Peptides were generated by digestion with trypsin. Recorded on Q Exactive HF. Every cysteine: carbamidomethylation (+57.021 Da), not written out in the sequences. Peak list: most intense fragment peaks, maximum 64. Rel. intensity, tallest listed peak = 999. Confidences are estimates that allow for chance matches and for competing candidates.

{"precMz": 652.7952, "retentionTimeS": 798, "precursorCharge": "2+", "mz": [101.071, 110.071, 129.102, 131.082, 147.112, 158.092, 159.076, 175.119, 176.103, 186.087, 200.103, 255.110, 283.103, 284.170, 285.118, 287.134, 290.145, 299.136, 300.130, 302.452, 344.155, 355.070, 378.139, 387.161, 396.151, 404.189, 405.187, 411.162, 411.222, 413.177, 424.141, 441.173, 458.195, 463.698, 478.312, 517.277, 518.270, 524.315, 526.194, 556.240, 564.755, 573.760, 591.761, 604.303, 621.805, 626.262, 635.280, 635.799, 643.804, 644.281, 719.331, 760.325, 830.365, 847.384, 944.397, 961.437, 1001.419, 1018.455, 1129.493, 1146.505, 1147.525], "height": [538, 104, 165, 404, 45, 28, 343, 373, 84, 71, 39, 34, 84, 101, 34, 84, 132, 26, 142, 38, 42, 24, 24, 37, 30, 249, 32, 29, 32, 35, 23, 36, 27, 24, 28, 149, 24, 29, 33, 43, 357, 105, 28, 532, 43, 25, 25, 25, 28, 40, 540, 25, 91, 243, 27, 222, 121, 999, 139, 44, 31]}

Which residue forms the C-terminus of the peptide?
It is arginine (R).

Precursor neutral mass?
From (m/z − 1.00728) × 2 we get 1303.576 Da.

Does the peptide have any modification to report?
No, there is none to report.

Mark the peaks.
  175.119 y(1) +R
  290.145 y(2) +D
  404.189 y(3) +N
  517.277 y(4) +L
  604.303 y(5) +S
  719.331 y(6) +D
  847.384 y(7) +Q
  961.437 y(8) +N
  1018.455 y(9) +G
  1146.505 y(10) +Q
  573.760 y(10)^2+
  159.076 b(2) +SA
  287.134 b(3) +Q
  344.155 b(4) +G
  458.195 b(5) +N
  158.092 y(1)-NH3
  387.161 y(3)-NH3
  830.365 y(7)-NH3
  944.397 y(8)-NH3
  1001.419 y(9)-NH3
  1129.493 y(10)-NH3
  564.755 y(10)-H2O^2+
  441.173 b(5)-NH3
  131.082 a(2)
  644.281 parent-NH3^2+
  186.087 int(QG)
  200.103 int(AQ)
  300.130 int(QGN)
  101.071 Imm-Q

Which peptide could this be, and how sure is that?
SAQGNQDSLNDR, 99%